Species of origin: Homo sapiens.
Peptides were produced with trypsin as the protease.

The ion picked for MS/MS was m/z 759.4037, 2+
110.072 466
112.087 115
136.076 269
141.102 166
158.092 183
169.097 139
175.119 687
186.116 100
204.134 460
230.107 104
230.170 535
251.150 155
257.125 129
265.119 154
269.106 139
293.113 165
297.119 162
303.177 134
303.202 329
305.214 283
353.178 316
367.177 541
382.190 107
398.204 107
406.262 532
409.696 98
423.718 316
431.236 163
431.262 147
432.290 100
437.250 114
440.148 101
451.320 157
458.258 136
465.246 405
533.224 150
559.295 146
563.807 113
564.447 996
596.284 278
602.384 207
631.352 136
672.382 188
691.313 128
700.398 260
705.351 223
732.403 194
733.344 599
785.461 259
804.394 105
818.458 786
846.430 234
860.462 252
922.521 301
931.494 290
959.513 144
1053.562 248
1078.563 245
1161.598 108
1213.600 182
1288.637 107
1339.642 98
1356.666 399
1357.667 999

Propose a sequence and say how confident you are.
* [TMTpro]-C[Carbamidomethyl]MHLIQQGAR [0.99]

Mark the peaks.
175.12 (y1) | 303.18 (y3) | 431.24 (y4) | 559.30 (y5) | 672.38 (y6) | 785.46 (y7) | 922.52 (y8) | 1053.56 (y9) | 465.25 (b1) | 596.28 (b2) | 733.34 (b3) | 846.43 (b4) | 959.51 (b5) | 158.09 (y1-NH3) | 437.25 (a1) | 705.35 (a3) | 257.13 (int. QGA) | 382.19 (int. MHL) | 110.07 (imm. H) | 112.09 (imm. R-NH3) | 305.21 (intact tag)